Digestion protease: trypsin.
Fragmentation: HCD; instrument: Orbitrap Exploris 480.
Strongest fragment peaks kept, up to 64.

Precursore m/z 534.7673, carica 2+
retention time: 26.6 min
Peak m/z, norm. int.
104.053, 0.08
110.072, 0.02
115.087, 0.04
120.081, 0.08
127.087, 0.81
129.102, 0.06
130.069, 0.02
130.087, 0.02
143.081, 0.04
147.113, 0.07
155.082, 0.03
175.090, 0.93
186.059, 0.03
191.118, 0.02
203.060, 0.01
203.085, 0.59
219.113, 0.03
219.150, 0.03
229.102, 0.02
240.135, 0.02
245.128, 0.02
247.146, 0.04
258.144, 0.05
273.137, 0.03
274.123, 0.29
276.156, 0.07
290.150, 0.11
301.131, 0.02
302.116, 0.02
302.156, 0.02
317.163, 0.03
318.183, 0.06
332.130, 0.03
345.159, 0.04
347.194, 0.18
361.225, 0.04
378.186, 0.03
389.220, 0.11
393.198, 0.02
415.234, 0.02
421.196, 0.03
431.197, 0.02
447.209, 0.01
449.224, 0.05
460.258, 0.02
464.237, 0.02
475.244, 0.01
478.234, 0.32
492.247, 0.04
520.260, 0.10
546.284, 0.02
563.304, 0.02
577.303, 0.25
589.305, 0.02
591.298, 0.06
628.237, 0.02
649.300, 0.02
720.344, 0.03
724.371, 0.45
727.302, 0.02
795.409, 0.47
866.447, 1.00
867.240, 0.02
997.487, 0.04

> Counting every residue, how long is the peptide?
A total of 10 residues.

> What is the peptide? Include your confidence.
AMAAFVMAEK (confidence 99%)

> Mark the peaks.
104.053 immonium M
115.087 internal-AA-CO
120.081 immonium F
129.102 y1-H2O
130.087 y1-NH3
143.081 internal-AA
147.113 y1
175.090 a2
191.118 internal-AF-CO
203.085 b2
219.113 internal-AF
219.150 internal-FV-CO
247.146 internal-FV
258.144 y2-H2O
274.123 b3
276.156 y2
290.150 internal-AAF
302.156 internal-VMA
317.163 a4
318.183 internal-AFV
332.130 internal-MAE
345.159 b4
347.194 y3
378.186 internal-FVM
389.220 internal-AAFV
431.197 internal-VMAE
449.224 internal-AFVM
478.234 y4
563.304 a6
577.303 y5
591.298 b6
724.371 y6
795.409 y7
866.447 y8
997.487 y9